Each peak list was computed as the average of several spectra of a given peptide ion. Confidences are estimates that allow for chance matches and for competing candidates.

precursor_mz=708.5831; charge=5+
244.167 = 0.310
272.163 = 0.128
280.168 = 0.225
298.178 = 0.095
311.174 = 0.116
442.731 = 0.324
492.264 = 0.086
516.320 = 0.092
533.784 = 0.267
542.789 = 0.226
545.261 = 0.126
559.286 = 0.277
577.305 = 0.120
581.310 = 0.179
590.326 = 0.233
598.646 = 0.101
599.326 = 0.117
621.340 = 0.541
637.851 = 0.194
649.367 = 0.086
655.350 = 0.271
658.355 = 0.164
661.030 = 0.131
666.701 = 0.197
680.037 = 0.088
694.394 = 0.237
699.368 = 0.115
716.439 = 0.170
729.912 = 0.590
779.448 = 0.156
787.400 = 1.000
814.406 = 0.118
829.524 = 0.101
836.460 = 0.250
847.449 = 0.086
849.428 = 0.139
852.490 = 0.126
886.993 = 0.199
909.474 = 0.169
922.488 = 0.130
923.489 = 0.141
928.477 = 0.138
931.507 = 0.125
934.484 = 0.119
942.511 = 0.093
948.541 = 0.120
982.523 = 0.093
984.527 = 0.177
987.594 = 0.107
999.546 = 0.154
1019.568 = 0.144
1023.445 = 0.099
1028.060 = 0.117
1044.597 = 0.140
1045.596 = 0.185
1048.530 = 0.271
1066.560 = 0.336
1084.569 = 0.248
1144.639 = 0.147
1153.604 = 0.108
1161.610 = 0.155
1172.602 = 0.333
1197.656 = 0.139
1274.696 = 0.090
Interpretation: TLRESAEPVTIVSTGPQTNVALLLNSHPELHSK
Confidence in the match: near certain
Mods: none
Calculated monoisotopic mass: 3537.8791 Da
Matched intensity: 53%
From protein: Pyrimidine-specific ribonucleoside hydrolase RihA (rihA, P41409)
Species: Escherichia coli
Stretches of unproven order: T1-A6, V12-T14, P16-Q17, T18-N19, H27-K33
Peak annotations:
244.167 = 0.310 none
272.163 = 0.128 none
280.168 = 0.225 int PVT-H2O
298.178 = 0.095 int PVT
311.174 = 0.116 none
442.731 = 0.324 b8²⁺
492.264 = 0.086 b9²⁺
516.320 = 0.092 none
533.784 = 0.267 b10-H2O²⁺
542.789 = 0.226 b10²⁺
545.261 = 0.126 none
559.286 = 0.277 none
577.305 = 0.120 none
581.310 = 0.179 y10²⁺
590.326 = 0.233 b11-H2O²⁺
598.646 = 0.101 none
599.326 = 0.117 b11²⁺
621.340 = 0.541 none
637.851 = 0.194 y11²⁺
649.367 = 0.086 none
655.350 = 0.271 none
658.355 = 0.164 b6
661.030 = 0.131 none
666.701 = 0.197 y18³⁺
680.037 = 0.088 none
694.394 = 0.237 y12²⁺
699.368 = 0.115 none
716.439 = 0.170 none
729.912 = 0.590 y13²⁺
779.448 = 0.156 y14²⁺
787.400 = 1.000 b7
814.406 = 0.118 none
829.524 = 0.101 none
836.460 = 0.250 none
847.449 = 0.086 y7
849.428 = 0.139 none
852.490 = 0.126 none
886.993 = 0.199 y16²⁺
909.474 = 0.169 none
922.488 = 0.130 none
923.489 = 0.141 none
928.477 = 0.138 none
931.507 = 0.125 none
934.484 = 0.119 y8
942.511 = 0.093 y17-NH3²⁺
948.541 = 0.120 none
982.523 = 0.093 b19-H2O²⁺
984.527 = 0.177 none
987.594 = 0.107 none
999.546 = 0.154 y18²⁺
1019.568 = 0.144 none
1023.445 = 0.099 none
1028.060 = 0.117 y19²⁺
1044.597 = 0.140 none
1045.596 = 0.185 none
1048.530 = 0.271 y9
1066.560 = 0.336 b10-H2O
1084.569 = 0.248 b10
1144.639 = 0.147 none
1153.604 = 0.108 none
1161.610 = 0.155 y10
1172.602 = 0.333 none
1197.656 = 0.139 b11
1274.696 = 0.090 y11

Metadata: This sample is of Escherichia coli origin. Fragmentation used: HCD.